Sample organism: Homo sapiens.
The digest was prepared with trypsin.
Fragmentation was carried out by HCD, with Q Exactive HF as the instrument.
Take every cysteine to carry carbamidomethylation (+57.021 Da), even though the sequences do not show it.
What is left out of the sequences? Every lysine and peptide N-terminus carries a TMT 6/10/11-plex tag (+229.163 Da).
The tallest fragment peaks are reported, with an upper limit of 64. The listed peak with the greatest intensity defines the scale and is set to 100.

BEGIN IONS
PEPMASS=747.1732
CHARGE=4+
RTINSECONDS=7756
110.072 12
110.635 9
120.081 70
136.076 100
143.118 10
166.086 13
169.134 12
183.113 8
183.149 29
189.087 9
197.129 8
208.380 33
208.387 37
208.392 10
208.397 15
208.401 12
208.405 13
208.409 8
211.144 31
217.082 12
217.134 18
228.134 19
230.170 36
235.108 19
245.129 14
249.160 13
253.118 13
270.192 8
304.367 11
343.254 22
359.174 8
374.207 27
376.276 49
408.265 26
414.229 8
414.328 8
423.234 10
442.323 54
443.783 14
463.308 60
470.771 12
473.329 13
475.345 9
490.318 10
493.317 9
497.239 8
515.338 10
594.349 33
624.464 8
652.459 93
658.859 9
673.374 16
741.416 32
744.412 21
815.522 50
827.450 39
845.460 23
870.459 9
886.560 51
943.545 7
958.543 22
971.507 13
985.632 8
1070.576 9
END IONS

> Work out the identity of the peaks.
376.276: y1 +K
463.308: y2 +S
594.349: y3 +M
741.416: y4 +F
870.459: y5 +E
971.507: y6 +T
1070.576: y7 +V
343.254: b1 +L
442.323: b2 +V
652.459: b4 +PL
815.522: b5 +Y
886.560: b6 +A
985.632: b7 +V
414.328: a2
624.464: a4
169.134: VP-CO internal
183.149: PL-CO internal
189.087: SE-CO internal
197.129: VP internal
211.144: PL internal
217.082: SE internal
235.108: YA internal
374.207: PLY internal
120.081: imm(F)
136.076: imm(Y)
230.170: tag ion

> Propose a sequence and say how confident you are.
LVPLYAVVSEEPIYIVTEFMSK
Match confidence: 99%

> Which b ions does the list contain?
b1, b2, b4, b5, b6 and b7.

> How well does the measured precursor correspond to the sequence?
Calculated m/z 747.1720 implies an error of +1.6 ppm.

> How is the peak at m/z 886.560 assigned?
m/z 886.560, ion b6, the first 6 residues (LVPLYA), charge 1+.

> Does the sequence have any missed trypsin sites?
The peptide contains none.